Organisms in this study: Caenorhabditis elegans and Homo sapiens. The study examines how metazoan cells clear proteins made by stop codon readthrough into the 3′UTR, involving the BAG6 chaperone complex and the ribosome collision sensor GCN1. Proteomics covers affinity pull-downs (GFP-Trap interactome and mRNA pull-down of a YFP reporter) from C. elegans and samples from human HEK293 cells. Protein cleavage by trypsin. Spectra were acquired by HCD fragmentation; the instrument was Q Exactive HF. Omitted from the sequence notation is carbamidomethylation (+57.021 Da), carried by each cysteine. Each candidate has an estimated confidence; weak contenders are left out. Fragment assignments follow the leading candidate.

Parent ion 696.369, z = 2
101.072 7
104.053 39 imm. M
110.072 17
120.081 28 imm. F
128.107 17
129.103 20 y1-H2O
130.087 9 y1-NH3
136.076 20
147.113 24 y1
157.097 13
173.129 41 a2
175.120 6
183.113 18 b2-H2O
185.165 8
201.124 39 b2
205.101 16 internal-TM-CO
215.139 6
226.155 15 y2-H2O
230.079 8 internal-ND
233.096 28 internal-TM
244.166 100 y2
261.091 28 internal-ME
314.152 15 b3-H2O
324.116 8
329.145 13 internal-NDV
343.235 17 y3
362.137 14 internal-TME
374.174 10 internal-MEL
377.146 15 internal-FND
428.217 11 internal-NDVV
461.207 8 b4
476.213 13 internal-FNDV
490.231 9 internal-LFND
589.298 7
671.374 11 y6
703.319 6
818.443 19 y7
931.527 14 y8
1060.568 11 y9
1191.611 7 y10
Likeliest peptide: VTMELFNDVVPK
Posterior probability: 99%
Calculated mass: 1390.7166 Da
Share of listed intensity explained: 84%
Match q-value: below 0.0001
Source protein: Peptidyl-prolyl cis-trans isomerase 1 (cyn-1, P52009)
Organism: Caenorhabditis elegans